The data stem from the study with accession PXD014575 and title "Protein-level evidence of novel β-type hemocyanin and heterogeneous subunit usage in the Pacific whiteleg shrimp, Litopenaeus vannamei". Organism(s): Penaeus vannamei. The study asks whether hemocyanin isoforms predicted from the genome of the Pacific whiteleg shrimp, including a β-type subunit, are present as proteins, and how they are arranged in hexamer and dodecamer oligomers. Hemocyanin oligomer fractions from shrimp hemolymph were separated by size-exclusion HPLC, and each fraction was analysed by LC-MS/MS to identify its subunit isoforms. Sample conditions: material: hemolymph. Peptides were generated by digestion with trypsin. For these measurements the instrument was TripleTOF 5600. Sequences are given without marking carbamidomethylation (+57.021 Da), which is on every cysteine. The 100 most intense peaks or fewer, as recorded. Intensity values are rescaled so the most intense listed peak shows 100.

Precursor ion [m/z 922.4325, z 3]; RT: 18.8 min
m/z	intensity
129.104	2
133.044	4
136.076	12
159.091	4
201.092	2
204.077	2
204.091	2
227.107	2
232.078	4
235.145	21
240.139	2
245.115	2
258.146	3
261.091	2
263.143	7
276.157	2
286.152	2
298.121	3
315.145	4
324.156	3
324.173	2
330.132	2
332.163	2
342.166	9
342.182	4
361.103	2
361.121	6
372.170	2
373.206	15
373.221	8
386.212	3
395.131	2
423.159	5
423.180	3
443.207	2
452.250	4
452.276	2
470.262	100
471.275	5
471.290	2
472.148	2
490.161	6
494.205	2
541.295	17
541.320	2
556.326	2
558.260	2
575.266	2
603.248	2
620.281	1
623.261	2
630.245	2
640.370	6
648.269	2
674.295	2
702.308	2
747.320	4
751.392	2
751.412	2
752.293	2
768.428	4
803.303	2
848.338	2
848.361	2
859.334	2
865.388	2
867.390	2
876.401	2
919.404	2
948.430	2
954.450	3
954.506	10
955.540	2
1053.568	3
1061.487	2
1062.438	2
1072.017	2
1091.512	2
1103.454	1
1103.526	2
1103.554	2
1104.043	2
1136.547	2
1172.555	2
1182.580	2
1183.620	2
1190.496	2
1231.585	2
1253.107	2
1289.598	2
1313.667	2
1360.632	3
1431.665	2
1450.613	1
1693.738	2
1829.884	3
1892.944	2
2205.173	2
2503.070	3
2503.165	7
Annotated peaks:
- 129.104: y1-H2O
- 133.044: immonium C(cam)
- 136.076: immonium Y
- 159.091: immonium W
- 232.078: internal-CA
- 235.145: a2
- 258.146: y2-H2O
- 261.091: internal-ME
- 263.143: b2
- 276.157: y2
- 315.145: internal-WQ
- 324.156: internal-PPE
- 330.132: internal-AEE
- 361.121: internal-CAE
- 373.206: y3
- 452.250: y4-H2O
- 470.262: y4
- 490.161: internal-CAEE
- 494.205: b4
- 541.295: y5
- 623.261: b5
- 640.370: y6
- 674.295: b12-H2O²⁺
- 751.392: y7-NH3
- 752.293: b6
- 768.428: y7
- 848.338: b15-NH3²⁺
- 865.388: b7
- 954.506: y8
- 1053.568: y9
- 1072.017: y19²⁺
- 1136.547: y20²⁺
- 1313.667: y11
- 1829.884: y16
- 2503.165: y22
Top candidate: YVCAEELAEGKDSMEVWQVAPPEK, probability 99%
Modified residues: only the fixed ones
Elemental formula: C121H185N29O41S2
Monoisotopic mass: 2764.2724 Da
Intensity explained: 64%
From protein: Alpha 2 macroglobulin (C7M84_018195, A0A423SI55)
Location: 221-244
Taxon: Penaeus vannamei